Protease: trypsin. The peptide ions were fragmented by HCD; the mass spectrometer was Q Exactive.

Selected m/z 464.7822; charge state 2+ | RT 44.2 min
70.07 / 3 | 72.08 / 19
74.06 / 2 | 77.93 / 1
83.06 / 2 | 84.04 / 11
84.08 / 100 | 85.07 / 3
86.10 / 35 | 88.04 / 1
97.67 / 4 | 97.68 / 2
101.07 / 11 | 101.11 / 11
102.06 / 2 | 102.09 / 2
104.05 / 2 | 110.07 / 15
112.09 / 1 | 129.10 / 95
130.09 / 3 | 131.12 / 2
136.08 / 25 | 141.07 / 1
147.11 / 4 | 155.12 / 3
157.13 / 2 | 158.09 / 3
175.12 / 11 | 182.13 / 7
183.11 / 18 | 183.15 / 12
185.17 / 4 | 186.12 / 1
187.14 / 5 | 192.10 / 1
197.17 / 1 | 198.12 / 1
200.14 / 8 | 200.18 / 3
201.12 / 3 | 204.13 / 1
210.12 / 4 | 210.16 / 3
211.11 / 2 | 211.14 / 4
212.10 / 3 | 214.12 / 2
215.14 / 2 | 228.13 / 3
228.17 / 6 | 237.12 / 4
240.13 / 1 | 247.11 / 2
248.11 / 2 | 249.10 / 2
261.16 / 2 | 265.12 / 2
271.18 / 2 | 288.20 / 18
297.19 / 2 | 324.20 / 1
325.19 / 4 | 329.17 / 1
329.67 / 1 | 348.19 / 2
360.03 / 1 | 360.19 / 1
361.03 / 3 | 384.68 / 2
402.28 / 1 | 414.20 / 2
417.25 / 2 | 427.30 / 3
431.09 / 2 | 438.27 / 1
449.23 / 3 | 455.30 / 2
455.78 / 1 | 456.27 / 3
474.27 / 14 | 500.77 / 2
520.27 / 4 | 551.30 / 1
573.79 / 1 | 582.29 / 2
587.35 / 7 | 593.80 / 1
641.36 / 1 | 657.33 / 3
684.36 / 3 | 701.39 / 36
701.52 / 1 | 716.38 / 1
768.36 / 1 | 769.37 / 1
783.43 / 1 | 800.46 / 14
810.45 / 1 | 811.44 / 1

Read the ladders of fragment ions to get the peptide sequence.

Precursor record: m/z 464.7822 | charge 2+ | neutral mass 927.550 Da.

Starting from water plus a proton (19.018), the y series reads from the C-terminus:
y1 175.12: +156.10 = R
y2 288.20: +113.08 = L/I
y ion 474.27: +186.07 = a gap that could be W, or A + D, or E + G
y ion 587.35: +113.08 = L/I
y ion 701.39: +114.04 = N
y ion 800.46: +99.07 = V
Subtracting the last y ion from MH+: 128.10 = K

For the b series, read from the N-terminus and start from a proton (1.007):
b2 228.17: +227.16 = a gap that could be K + V
b4 455.30: +227.13 = a gap that could be A + R, or L/I + N, or Q + V
b ion 641.36: +186.06 = a gap that could be W, or A + D, or E + G
Going from the last b ion to the whole peptide (MH+ minus water): 269.19 = a gap that could be L/I + R

Combined: KVNL[186.06]LR. These steps give only the mass of each gap. L stands for leucine or isoleucine, which have the same mass.

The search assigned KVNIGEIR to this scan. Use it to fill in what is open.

186.06: GE, 186.064 by calculation
Calculated mass 927.550 Da; observed 927.550 Da.

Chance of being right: 0.99
Fragment ions:
175.12: y1
288.20: y2
474.27: y4
587.35: y5
701.39: y6
800.46: y7
228.17: b2
455.30: b4
641.36: b6
158.09: y1-NH3
271.18: y2-NH3
684.36: y6-NH3
210.16: b2-H2O
211.14: b2-NH3
324.20: b3-H2O
325.19: b3-NH3
438.27: b4-NH3
101.11: a1
200.18: a2
427.30: a4
455.78: prec-H2O(2+)
456.27: prec-NH3(2+)
414.20: internal NIGE
72.08: immonium V
84.04: immonium E-H2O
84.08: immonium K-NH3
86.10: immonium L/I
102.06: immonium E
112.09: immonium R-NH3
Probable co-eluting peptide: QVYTLQHATSGGK [z=3] - y1 147.11, y2 204.13, b2 228.13, y3 261.16, y4 348.19, y5 449.23, y6 520.27, y7 657.33